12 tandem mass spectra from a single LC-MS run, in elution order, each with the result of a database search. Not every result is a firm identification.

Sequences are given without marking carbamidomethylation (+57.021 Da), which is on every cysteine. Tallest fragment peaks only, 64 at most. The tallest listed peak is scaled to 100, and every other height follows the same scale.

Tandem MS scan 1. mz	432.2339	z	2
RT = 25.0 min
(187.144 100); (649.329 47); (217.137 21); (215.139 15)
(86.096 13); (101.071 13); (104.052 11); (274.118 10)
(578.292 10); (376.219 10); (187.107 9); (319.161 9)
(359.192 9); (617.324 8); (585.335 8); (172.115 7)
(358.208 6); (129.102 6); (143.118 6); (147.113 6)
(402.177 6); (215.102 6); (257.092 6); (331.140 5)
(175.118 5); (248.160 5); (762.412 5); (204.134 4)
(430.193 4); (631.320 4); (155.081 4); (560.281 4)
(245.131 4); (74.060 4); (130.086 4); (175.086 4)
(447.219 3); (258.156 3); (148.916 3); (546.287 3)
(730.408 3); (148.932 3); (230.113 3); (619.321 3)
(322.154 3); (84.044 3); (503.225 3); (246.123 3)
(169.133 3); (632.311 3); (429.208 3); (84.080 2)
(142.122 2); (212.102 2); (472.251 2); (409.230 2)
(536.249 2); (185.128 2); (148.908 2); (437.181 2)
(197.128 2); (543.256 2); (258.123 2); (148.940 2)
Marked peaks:
* 147.113 = y1 +K
* 248.160 = y2 +T
* 376.219 = y3 +Q
* 578.292 = y4 +W[+15.9949]
* 649.329 = y5 +A
* 762.412 = y6 +L
* 215.139 = b2 +TL
* 129.102 = y1-H2O
* 130.086 = y1-NH3
* 358.208 = y3-H2O
* 359.192 = y3-NH3
* 560.281 = y4-H2O
* 631.320 = y5-H2O
* 197.128 = b2-H2O
* 74.060 = a1
* 187.144 = a2
* 185.128 = internal LA
* 212.102 = internal QT-H2O
* 230.113 = internal QT
* 246.123 = internal AW[+15.9949]-CO
* 274.118 = internal AW[+15.9949]
* 331.140 = internal W[+15.9949]Q
* 402.177 = internal AW[+15.9949]Q
* 503.225 = internal AW[+15.9949]QT
* 84.044 = Q-NH3 immonium
* 84.080 = K-NH3 immonium
* 86.096 = L/I immonium
* 101.071 = Q immonium
Candidate: TLAW[+15.9949]QTK
Probability correct: 75%

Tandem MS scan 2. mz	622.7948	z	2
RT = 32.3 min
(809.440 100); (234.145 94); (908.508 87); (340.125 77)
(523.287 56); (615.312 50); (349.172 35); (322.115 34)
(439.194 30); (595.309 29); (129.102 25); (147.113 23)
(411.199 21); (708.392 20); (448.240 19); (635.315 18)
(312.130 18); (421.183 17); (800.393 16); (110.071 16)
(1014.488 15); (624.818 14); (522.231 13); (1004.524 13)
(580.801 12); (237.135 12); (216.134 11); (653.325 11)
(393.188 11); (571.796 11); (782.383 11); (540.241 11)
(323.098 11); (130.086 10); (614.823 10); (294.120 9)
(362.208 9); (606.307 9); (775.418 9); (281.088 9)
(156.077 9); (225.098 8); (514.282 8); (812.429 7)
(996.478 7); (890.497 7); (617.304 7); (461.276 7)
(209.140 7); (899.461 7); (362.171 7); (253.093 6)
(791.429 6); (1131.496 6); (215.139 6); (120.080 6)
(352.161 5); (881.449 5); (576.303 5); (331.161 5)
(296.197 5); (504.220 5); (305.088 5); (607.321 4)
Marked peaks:
* 147.113 = y1 +K
* 1131.496 = y11
* 522.231 = b5
* 129.102 = y1-H2O
* 130.086 = y1-NH3
* 504.220 = b5-H2O
* 120.080 = F immonium
Candidate: IGM[+31.9898]TSVFSADGK
Probability correct: 35%

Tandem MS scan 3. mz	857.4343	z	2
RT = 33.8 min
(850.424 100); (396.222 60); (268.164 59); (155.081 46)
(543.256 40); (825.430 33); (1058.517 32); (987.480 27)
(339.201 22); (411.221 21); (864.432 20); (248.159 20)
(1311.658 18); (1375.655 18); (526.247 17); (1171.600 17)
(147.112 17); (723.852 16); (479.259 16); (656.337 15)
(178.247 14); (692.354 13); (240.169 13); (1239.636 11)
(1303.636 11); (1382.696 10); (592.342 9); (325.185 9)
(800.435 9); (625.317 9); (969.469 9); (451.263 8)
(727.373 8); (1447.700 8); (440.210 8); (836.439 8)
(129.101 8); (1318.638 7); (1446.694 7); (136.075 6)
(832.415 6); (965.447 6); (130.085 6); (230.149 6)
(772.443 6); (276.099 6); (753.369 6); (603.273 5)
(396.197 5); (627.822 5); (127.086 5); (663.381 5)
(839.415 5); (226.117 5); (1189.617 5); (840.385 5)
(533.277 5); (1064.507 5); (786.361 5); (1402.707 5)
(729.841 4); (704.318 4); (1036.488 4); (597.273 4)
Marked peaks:
* 147.112 = y1 +K
* 248.159 = y2 +T
* 411.221 = y3 +Y
* 526.247 = y4 +D
* 625.317 = y5 +V
* 753.369 = y6 +Q
* 850.424 = y7 +P
* 987.480 = y8 +H
* 1058.517 = y9 +A
* 1171.600 = y10 +I
* 1318.638 = y11 +M[+15.9949]
* 1375.655 = y12 +G
* 1446.694 = y13 +A
* 723.852 = y13++
* 155.081 = b2 +[+26.0157]-AG
* 268.164 = b3 +I
* 339.201 = b4 +A
* 396.222 = b5 +G
* 543.256 = b6 +M[+15.9949]
* 656.337 = b7 +I
* 727.373 = b8 +A
* 864.432 = b9 +H
* 1303.636 = b13
* 129.101 = y1-H2O
* 130.085 = y1-NH3
* 230.149 = y2-H2O
* 832.415 = y7-H2O
* 969.469 = y8-H2O
* 1311.658 = y12-CH4SO
* 1382.696 = y13-CH4SO
* 479.259 = b6-CH4SO
* 592.342 = b7-CH4SO
* 663.381 = b8-CH4SO
* 800.435 = b9-CH4SO
* 1239.636 = b13-CH4SO
* 1402.707 = b14-CH4SO
* 127.086 = a2
* 240.169 = a3
* 836.439 = a9
* 825.430 = parent-CH4SO++
* 226.117 = internal PQ
* 276.099 = internal AGM[+15.9949]
* 325.185 = internal PQV
* 440.210 = internal PQVD
* 603.273 = internal PQVDY
* 704.318 = internal PQVDYT
* 136.075 = Y immonium
* 1447.700 = y13 iso1
Candidate: [+26.0157]-AGIAGM[+15.9949]IAHPQVDYTK
Probability correct: 90%
Matched intensity: 89%
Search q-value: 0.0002
Order not fixed by the main ion series: A1-G2

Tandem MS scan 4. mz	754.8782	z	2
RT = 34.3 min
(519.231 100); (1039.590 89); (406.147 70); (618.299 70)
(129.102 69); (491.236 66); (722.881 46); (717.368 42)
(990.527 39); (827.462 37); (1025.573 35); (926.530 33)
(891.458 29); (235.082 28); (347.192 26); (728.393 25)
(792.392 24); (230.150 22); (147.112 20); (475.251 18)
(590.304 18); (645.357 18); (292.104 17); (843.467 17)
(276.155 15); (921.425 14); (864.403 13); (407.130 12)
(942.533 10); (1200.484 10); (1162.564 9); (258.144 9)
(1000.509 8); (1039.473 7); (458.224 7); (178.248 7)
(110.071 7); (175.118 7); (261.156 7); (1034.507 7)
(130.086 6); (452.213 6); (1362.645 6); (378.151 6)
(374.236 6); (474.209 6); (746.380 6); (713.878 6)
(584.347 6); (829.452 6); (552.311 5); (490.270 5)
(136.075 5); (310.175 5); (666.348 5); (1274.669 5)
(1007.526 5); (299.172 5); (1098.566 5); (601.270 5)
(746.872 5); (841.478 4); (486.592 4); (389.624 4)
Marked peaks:
* 147.112 = y1 +K
* 276.155 = y2 +E
* 347.192 = y3 +A
* 475.251 = y4 +Q
* 645.357 = y6 +GL
* 792.392 = y7 +M[+15.9949]
* 891.458 = y8 +V
* 990.527 = y9 +V
* 552.311 = y10++ +I
* 1274.669 = y12 +GN
* 235.082 = b2 +HN[-17.0265]
* 292.104 = b3 +G
* 406.147 = b4 +N
* 519.231 = b5 +I
* 618.299 = b6 +V
* 717.368 = b7 +V
* 864.403 = b8 +M[+15.9949]
* 921.425 = b9 +G
* 1034.507 = b10 +L
* 1162.564 = b11 +Q
* 1362.645 = b13 +AE
* 129.102 = y1-H2O
* 130.086 = y1-NH3
* 258.144 = y2-H2O
* 458.224 = y4-NH3
* 728.393 = y7-CH4SO
* 827.462 = y8-CH4SO
* 926.530 = y9-CH4SO
* 601.270 = b6-NH3
* 452.213 = b9-H2O++
* 1098.566 = b11-CH4SO
* 378.151 = a4
* 491.236 = a5
* 590.304 = a6
* 722.881 = parent-CH4SO++
* 299.172 = internal GLQ
* 110.071 = H immonium
Candidate: HN[-17.0265]GNIVVM[+15.9949]GLQAEK
Probability correct: 75%

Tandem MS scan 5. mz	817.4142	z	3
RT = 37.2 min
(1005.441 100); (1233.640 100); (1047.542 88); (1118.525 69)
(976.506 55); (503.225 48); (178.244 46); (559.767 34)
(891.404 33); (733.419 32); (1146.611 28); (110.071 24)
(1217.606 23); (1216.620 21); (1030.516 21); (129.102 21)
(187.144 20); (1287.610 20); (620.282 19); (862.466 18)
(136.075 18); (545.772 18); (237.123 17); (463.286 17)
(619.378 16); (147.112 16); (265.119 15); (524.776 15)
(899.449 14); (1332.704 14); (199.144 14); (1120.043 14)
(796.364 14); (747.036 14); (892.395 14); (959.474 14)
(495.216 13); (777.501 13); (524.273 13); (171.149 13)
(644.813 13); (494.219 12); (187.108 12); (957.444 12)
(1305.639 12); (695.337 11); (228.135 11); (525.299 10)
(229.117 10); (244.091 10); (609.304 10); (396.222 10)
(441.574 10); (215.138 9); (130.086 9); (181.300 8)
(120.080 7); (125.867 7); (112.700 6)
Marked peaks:
* 147.112 = y1 +K
* 463.286 = y4 +TSK
* 619.378 = y6 +GV
* 733.419 = y7 +N
* 862.466 = y8 +E
* 976.506 = y9 +N
* 1047.542 = y10 +A
* 524.273 = y10++
* 1146.611 = y11 +V
* 1233.640 = y12 +S
* 1332.704 = y13 +V
* 265.119 = b2 +TY
* 620.282 = b5 +AHF
* 891.404 = b8 +N[+0.9840]GV
* 1005.441 = b9 +N
* 503.225 = b9++
* 1118.525 = b10 +L
* 559.767 = b10++
* 1217.606 = b11 +V
* 609.304 = b11++
* 129.102 = y1-H2O
* 130.086 = y1-NH3
* 959.474 = y9-NH3
* 1030.516 = y10-NH3
* 1216.620 = y12-NH3
* 494.219 = b9-H2O++
* 1287.610 = b12-NH3
* 237.123 = a2
* 187.108 = internal VS
* 228.135 = internal NL
* 244.091 = internal NE
* 110.071 = H immonium
* 120.080 = F immonium
* 136.075 = Y immonium
* 524.776 = y10++ iso1
Candidate: TYAHFN[+0.9840]GVNLVSVANENGVTSKK
Probability correct: 90%
Matched intensity: 75%
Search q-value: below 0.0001
Protein match: Probable glycine dehydrogenase (decarboxylating) subunit 1 (gcvPA, A0A3R7XKF1)
Order not fixed by the main ion series: T1-Y2, A3-F5, N6-V8, G18-V19, T20-K22

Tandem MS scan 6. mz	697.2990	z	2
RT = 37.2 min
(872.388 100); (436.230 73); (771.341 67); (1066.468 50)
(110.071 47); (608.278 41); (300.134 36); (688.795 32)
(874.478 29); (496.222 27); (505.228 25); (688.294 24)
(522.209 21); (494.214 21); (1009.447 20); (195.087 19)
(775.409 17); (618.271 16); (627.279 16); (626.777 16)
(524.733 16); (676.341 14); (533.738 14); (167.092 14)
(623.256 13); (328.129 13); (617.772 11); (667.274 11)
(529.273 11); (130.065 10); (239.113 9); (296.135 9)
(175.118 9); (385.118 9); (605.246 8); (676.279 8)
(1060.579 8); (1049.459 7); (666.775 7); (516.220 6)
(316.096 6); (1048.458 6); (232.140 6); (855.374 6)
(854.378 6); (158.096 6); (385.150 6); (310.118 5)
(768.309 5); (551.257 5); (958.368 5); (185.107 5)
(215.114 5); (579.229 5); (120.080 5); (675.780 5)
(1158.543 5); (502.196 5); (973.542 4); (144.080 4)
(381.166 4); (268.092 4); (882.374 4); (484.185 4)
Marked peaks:
* 175.118 = y1 +R
* 232.140 = y2 +G
* 436.230 = y4 +GF
* 551.257 = y5 +D
* 608.278 = y6 +G
* 771.341 = y7 +Y
* 872.388 = y8 +T
* 1009.447 = y9 +H
* 505.228 = y9++
* 1066.468 = y10 +G
* 533.738 = y10++
* 626.777 = y11++ +W
* 328.129 = b2 +[+26.0157]-DW
* 385.150 = b3 +G
* 522.209 = b4 +H
* 623.256 = b5 +T
* 958.368 = b8 +YGD
* 215.114 = y2-NH3
* 854.378 = y8-H2O
* 496.222 = y9-H2O++
* 1048.458 = y10-H2O
* 524.733 = y10-H2O++
* 617.772 = y11-H2O++
* 310.118 = b2-H2O
* 605.246 = b5-H2O
* 768.309 = b6-H2O
* 300.134 = a2
* 494.214 = a4
* 688.294 = parent-H2O++
* 167.092 = internal GH-CO
* 195.087 = internal GH
* 239.113 = internal HT
* 296.135 = internal GHT
* 381.166 = internal WGH
* 110.071 = H immonium
* 120.080 = F immonium
* 618.271 = y11-H2O++ iso1
* 627.279 = y11++ iso1
* 688.795 = parent-H2O++ iso1
* 855.374 = y8-H2O iso1
* 1049.459 = y10-H2O iso1
Candidate: [+26.0157]-DWGHTYGDGFGR
Probability correct: 90%
Matched intensity: 82%
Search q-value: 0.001
Order not fixed by the main ion series: G9-F10

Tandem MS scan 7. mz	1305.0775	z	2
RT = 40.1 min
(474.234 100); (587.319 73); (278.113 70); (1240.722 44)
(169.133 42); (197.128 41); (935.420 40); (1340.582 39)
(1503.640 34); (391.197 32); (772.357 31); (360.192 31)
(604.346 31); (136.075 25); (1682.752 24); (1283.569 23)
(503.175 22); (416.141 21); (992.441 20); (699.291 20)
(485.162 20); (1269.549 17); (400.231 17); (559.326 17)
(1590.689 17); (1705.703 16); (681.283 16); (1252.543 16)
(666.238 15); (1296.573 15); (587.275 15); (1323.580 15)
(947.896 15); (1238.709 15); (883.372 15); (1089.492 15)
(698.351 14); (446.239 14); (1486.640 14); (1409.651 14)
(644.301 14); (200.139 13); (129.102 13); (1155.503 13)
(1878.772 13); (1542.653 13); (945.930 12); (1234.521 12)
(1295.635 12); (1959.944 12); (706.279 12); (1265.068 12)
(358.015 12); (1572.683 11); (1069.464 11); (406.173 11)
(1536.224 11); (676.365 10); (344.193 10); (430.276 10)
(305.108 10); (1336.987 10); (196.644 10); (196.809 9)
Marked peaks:
* 344.193 = b3 +TKN
* 587.275 = b6 +DGA
* 644.301 = b7 +G
* 772.357 = b8 +Q
* 935.420 = b9 +Y
* 992.441 = b10 +G
* 1155.503 = b11 +Y
* 1269.549 = b12 +N
* 1340.582 = b13 +A
* 1503.640 = b14 +Y
* 1590.689 = b15 +S
* 391.197 = y3-H2O
* 1089.492 = y10-NH3
* 1572.683 = b15-H2O
* 1296.573 = parent-NH3++
* 360.192 = internal PVY
* 406.173 = internal GQYG
* 474.234 = internal PVYN
* 136.075 = Y immonium
Candidate: TKNDGAGQYGYNAYSNGDQPVYNI
Probability correct: 90%
Matched intensity: 36%
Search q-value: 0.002
Order not fixed by the main ion series: T1-N3, D4-A6, N16-I24

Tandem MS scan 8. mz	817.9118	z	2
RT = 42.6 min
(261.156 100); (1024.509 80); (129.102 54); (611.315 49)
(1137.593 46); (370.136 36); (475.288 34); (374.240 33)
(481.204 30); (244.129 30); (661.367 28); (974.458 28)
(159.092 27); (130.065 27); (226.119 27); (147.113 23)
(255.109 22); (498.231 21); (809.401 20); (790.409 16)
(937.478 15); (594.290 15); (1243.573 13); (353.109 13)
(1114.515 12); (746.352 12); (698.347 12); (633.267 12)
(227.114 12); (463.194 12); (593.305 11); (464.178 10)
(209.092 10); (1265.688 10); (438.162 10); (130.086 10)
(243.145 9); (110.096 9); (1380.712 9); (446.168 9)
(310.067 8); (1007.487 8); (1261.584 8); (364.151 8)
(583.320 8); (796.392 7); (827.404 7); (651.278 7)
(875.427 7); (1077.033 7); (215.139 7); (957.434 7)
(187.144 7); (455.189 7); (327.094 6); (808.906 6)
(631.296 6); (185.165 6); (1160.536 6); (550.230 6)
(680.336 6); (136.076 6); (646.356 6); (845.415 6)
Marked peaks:
* 147.113 = y1 +K
* 261.156 = y2 +N
* 374.240 = y3 +I
* 475.288 = y4 +T
* 661.367 = y5 +W
* 790.409 = y6 +E
* 937.478 = y7 +F
* 1024.509 = y8 +S
* 1137.593 = y9 +I
* 1265.688 = y10 +K
* 1380.712 = y11 +D
* 255.109 = b2 +[+26.0157]-NN
* 370.136 = b3 +D
* 498.231 = b4 +K
* 611.315 = b5 +I
* 698.347 = b6 +S
* 845.415 = b7 +F
* 974.458 = b8 +E
* 1160.536 = b9 +W
* 1261.584 = b10 +T
* 631.296 = b10++
* 129.102 = y1-H2O
* 130.086 = y1-NH3
* 243.145 = y2-H2O
* 244.129 = y2-NH3
* 1007.487 = y8-NH3
* 353.109 = b3-NH3
* 481.204 = b4-NH3
* 593.305 = b5-H2O
* 594.290 = b5-NH3
* 680.336 = b6-H2O
* 827.404 = b7-H2O
* 957.434 = b8-NH3
* 1243.573 = b10-H2O
* 227.114 = a2
* 583.320 = a5
* 808.906 = parent-H2O++
* 809.401 = parent-NH3++
* 187.144 = internal TI-CO
* 215.139 = internal TI
* 364.151 = internal SFE
* 463.194 = internal FEW
* 550.230 = internal SFEW
* 159.092 = W immonium
Candidate: [+26.0157]-NNDKISFEWTINK
Probability correct: 85%
Matched intensity: 82%
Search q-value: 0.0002
Order not fixed by the main ion series: N1-N2

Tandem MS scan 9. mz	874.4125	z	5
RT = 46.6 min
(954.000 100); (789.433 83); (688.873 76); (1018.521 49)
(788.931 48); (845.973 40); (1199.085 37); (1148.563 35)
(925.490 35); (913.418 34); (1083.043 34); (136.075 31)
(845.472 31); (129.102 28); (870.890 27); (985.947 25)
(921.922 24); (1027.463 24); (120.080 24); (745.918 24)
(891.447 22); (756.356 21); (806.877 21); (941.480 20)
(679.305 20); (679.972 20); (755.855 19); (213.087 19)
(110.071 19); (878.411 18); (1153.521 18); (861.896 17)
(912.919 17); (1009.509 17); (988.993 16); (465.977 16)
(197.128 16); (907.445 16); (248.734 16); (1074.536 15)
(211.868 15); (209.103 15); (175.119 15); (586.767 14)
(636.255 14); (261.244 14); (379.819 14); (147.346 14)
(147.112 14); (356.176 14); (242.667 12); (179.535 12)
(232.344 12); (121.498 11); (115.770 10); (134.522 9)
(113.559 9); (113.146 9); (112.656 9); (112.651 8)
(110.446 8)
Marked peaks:
* 175.119 = y1 +R
* 688.873 = y12++
* 788.931 = y14++ +SL
* 845.472 = y15++ +L
* 925.490 = y16++ +C
* 954.000 = y17++ +G
* 1018.521 = y18++ +E
* 1083.043 = y19++ +E
* 1148.563 = y20++ +M
* 1199.085 = y21++ +T
* 209.103 = b2 +HA
* 356.176 = b3 +F
* 891.447 = b8
* 755.855 = b13++
* 870.890 = b15++ +TE
* 985.947 = b17++ +TE
* 1009.509 = y18-H2O++
* 1074.536 = y19-NH3++
* 861.896 = b15-H2O++
* 1027.463 = b18-H2O++
* 110.071 = H immonium
* 120.080 = F immonium
* 756.356 = b13++ iso1
* 789.433 = y14++ iso1
* 845.973 = y15++ iso1
Candidate: HAFIN[+0.9840]GHILEFDDTETETMEEGCLSLPGIHENVTRPTR via the M+1 peak
Probability correct: 90%
Matched intensity: 59%
Protein match: Peptide deformylase (def, A0A1P8JKZ6)
Order not fixed by the main ion series: H1-A2, I4-I8, L9-D13, T14-E15, T16-E17, S25-L26, P27-T37

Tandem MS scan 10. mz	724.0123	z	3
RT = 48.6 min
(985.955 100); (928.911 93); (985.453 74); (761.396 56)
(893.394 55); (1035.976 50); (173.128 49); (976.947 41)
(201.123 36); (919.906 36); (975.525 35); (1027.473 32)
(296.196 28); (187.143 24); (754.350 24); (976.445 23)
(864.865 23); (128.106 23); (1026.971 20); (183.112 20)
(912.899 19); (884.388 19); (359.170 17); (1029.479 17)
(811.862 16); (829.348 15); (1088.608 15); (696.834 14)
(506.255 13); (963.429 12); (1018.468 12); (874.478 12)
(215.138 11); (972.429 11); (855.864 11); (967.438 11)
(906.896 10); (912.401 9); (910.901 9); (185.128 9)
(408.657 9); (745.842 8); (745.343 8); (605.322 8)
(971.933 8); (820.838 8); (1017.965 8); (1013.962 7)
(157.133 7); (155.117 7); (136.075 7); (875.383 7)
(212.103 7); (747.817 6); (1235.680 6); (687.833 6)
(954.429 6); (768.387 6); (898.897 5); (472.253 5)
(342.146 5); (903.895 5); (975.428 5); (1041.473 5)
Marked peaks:
* 506.255 = y5
* 605.322 = y6 +V
* 768.387 = y7 +Y
* 1029.479 = y10 +SSS
* 754.350 = y14++
* 811.862 = y15++ +D
* 893.394 = y16++ +Y
* 928.911 = y17++ +A
* 985.453 = y18++ +L
* 1035.976 = y19++ +T
* 201.123 = b2 +VT
* 745.343 = y14-H2O++
* 745.842 = y14-NH3++
* 884.388 = y16-H2O++
* 919.906 = y17-H2O++
* 976.445 = y18-H2O++
* 976.947 = y18-NH3++
* 1026.971 = y19-H2O++
* 1027.473 = y19-NH3++
* 183.112 = b2-H2O
* 296.196 = b3-H2O
* 173.128 = a2
* 157.133 = internal LA-CO
* 185.128 = internal LA
* 187.143 = internal TL-CO
* 215.138 = internal TL
* 136.075 = Y immonium
* 985.955 = y18++ iso1
Candidate: VTLAYDDVLLSSSYVSGTNK with a calcium ion in place of two protons (+37.947 Da) (unlocalised)
Probability correct: 90%

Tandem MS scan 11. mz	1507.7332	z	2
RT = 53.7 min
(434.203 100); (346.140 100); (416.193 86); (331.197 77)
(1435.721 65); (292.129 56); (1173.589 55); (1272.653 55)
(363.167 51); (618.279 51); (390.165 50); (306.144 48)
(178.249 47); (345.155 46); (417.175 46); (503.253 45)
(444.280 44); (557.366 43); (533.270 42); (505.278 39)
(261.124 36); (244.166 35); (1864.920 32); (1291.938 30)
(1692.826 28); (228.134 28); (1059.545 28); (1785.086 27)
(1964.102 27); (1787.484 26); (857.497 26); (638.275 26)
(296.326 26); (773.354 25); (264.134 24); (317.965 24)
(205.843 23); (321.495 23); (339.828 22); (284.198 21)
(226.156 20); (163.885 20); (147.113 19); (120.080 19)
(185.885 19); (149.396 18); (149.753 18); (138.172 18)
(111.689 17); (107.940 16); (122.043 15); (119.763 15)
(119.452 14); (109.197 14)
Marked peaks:
* 147.113 = y1 +K
* 244.166 = y2 +P
* 331.197 = y3 +S
* 444.280 = y4 +I
* 557.366 = y5 +I
* 1059.545 = y9
* 1173.589 = y10 +N
* 1272.653 = y11 +V
* 1435.721 = y12 +Y
* 292.129 = b2 +QY
* 363.167 = b3 +A
* 434.203 = b4 +A
* 533.270 = b5 +V
* 226.156 = y2-H2O
* 345.155 = b3-H2O
* 346.140 = b3-NH3
* 416.193 = b4-H2O
* 417.175 = b4-NH3
* 264.134 = a2
* 505.278 = a5
* 261.124 = internal PY
* 306.144 = internal YAA
* 390.165 = internal PYE
* 503.253 = internal PYEL
* 618.279 = internal PYELD
Candidate: QYAAVPYELDATGQAYVNSDNWIISPK via the M+1 peak
Probability correct: 95%
Matched intensity: 65%
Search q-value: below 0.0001
Order not fixed by the main ion series: Q1-Y2, P6-A15, S19-W22

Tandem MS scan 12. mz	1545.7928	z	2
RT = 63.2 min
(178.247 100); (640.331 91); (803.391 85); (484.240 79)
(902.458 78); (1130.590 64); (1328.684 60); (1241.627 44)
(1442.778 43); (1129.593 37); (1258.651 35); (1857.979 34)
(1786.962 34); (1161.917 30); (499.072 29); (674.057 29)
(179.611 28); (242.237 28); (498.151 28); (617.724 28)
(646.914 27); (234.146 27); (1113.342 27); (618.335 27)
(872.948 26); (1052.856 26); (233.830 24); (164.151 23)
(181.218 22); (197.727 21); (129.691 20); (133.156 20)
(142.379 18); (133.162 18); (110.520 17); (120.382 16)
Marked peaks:
* 234.146 = y2 +SK
* 484.240 = y4 +SY
* 640.331 = y6 +GV
* 803.391 = y7 +Y
* 902.458 = y8 +V
* 1129.593 = y11 +GGI
* 1328.684 = y13 +AQ
* 1130.590 = y11 iso1
Candidate: LSQSQSGGAFSAIAETILAQGGIVYGVSYSK via the M+1 peak
Probability correct: 60%

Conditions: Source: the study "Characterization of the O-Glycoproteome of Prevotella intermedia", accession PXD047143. The sample was prepared from Prevotella intermedia ATCC 25611 = DSM 20706. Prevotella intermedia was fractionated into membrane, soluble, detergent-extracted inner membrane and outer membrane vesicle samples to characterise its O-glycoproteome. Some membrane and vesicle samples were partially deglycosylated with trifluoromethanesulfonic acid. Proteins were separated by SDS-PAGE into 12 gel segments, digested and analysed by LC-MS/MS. Sample details: strain: ATCC 25611. The peptides come from proteins digested with trypsin. Acquisition instrument: Orbitrap Fusion Lumos.